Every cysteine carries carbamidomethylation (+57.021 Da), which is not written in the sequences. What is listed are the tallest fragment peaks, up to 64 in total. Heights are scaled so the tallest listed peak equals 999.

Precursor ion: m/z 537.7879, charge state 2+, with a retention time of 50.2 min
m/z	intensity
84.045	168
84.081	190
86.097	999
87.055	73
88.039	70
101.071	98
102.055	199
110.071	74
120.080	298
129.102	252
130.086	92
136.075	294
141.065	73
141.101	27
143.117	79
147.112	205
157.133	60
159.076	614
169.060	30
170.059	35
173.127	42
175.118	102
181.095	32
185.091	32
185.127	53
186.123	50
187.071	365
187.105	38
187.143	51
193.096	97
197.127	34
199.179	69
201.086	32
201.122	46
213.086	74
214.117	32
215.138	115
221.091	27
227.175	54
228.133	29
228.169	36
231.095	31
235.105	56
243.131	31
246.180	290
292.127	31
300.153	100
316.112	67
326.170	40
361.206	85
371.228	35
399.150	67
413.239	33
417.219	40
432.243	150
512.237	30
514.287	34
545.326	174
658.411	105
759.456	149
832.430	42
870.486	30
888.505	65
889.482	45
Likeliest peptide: DAETLLADVK (0.99)
Chemical formula: C46H79N11O18
Explained intensity: 73%
Ion assignments: [(84.045, "Imm-E-18"), (84.081, "Imm-K-17"), (86.097, "Imm-L/I"), (88.039, "a1"), (102.055, "Imm-E"), (129.102, "y1-18"), (130.086, "y1-17"), (147.112, "y1"), (157.133, "internal-LA-28"), (159.076, "a2"), (169.060, "b2-18"), (185.127, "internal-LA"), (187.071, "b2"), (187.143, "internal-TL-28"), (197.127, "internal-TL-18"), (199.179, "internal-LL-28"), (201.086, "internal-AE"), (213.086, "internal-ET-18"), (215.138, "internal-TL"), (227.175, "internal-LL"), (228.169, "y2-18"), (231.095, "internal-ET"), (246.180, "y2"), (300.153, "internal-LAD"), (316.112, "b3"), (361.206, "y3"), (371.228, "y7-18^2"), (399.150, "b4-18"), (413.239, "internal-LLAD"), (432.243, "y4"), (512.237, "b5-18"), (545.326, "y5"), (658.411, "y6"), (759.456, "y7"), (870.486, "y8-18"), (888.505, "y8")]

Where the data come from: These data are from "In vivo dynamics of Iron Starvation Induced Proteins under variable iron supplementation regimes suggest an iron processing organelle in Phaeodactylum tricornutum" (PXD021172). Sampled organism(s): Phaeodactylum tricornutum. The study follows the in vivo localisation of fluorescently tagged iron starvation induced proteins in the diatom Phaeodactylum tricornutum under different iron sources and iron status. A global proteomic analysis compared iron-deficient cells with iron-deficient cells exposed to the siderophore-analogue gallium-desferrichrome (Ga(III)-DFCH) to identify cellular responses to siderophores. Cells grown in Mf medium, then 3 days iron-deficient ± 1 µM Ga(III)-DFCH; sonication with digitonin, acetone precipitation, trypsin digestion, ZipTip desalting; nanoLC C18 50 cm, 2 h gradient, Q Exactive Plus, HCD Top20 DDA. Experimental condition: material: cells. Protease used: trypsin. Acquisition instrument: Q Exactive Plus.